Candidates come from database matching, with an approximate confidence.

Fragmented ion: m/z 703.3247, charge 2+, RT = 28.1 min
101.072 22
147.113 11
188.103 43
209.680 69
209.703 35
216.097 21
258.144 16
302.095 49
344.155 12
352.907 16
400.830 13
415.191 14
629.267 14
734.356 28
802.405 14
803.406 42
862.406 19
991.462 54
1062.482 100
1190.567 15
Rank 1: NTQAEQSEIEEK (prob. 99%)
Molecular formula: C56H92N16O26
Monoisotopic mass: 1404.6369 Da
Mass error: -1.4 ppm
Share of listed intensity explained: 58%
Backbone bonds with an ion: 6 of 11
Measured neutral mass: 1404.635 Da
Stretches of unproven order: N1-T2, S7-E11
Labelled peaks:
immonium Q: 101.07
y1: 147.11
a2: 188.10
b2: 216.10
y2-H2O: 258.14
b3: 344.16
b4: 415.19
y6: 734.36
y7: 862.41
y8: 991.46
y9: 1062.48
y10: 1190.57

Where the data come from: The biological material was derived from Arabidopsis thaliana. The proteins had been digested by trypsin. Recorded with HCD fragmentation (instrument: Q Exactive HF).